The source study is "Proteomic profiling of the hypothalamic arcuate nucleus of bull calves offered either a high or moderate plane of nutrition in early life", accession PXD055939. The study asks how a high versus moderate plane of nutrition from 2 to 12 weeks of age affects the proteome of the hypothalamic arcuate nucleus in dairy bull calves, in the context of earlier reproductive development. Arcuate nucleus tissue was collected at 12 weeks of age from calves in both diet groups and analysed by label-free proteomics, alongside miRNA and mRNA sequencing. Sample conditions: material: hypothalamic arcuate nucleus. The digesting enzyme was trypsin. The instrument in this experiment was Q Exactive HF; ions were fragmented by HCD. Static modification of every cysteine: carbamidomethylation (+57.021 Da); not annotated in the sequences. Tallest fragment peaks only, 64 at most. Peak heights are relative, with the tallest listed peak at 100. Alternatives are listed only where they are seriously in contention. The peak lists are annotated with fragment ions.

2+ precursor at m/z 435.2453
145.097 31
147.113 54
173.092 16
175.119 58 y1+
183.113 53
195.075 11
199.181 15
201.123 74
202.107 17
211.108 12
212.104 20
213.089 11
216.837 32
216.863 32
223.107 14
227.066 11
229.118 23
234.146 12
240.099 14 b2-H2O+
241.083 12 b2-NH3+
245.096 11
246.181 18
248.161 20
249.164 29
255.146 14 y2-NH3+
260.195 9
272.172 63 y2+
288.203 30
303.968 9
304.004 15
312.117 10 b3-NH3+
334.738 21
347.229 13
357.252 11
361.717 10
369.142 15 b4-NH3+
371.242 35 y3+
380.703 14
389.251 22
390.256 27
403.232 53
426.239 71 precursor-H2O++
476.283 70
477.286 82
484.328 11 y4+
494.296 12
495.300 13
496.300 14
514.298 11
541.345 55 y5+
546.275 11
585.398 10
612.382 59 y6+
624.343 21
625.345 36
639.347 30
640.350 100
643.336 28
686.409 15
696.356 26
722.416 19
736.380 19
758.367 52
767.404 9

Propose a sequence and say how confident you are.
* QEAGLVPR 99%

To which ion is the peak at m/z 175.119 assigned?
Peak at m/z 175.119, assigned y1+: the last residue (R), charge 1+.